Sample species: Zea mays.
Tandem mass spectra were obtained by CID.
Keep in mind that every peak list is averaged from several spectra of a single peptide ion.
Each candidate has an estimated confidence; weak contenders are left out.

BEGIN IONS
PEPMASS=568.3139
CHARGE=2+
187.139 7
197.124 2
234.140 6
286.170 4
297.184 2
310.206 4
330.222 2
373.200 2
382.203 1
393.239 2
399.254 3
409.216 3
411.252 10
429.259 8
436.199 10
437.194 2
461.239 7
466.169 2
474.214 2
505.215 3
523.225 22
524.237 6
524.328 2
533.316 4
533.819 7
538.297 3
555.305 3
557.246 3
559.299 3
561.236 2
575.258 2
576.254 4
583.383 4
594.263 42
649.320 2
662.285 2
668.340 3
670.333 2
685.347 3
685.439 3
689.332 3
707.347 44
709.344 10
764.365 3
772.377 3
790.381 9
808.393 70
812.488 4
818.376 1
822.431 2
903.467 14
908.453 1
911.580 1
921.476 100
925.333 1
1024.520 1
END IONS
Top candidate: TILTLASSDSK
Match probability: 0.99
Also possible: n/a
Modifications: none
Molecular formula: C48H86N12O19
Calculated mass: 1134.6132 Da
Explained intensity: 82%
Annotated peaks:
| m/z | ion |
|---|---|
| 187.139 | a2 |
| 197.124 | b2-H2O |
| 234.140 | y2 |
| 286.170 | internal TLA |
| 310.206 | b3-H2O |
| 373.200 | internal TLAS |
| 399.254 | internal LTLA |
| 411.252 | b4-H2O |
| 429.259 | b4 |
| 436.199 | y4 |
| 437.194 | y4 M+1 |
| 461.239 | y9 2+ |
| 505.215 | y5-H2O |
| 523.225 | y5 |
| 524.237 | y5 M+1 |
| 524.328 | b5-H2O |
| 559.299 | precursor-H2O 2+ |
| 576.254 | y6-H2O |
| 594.263 | y6 |
| 689.332 | y7-H2O |
| 707.347 | y7 |
| 790.381 | y8-H2O |
| 808.393 | y8 |
| 903.467 | y9-H2O |
| 921.476 | y9 |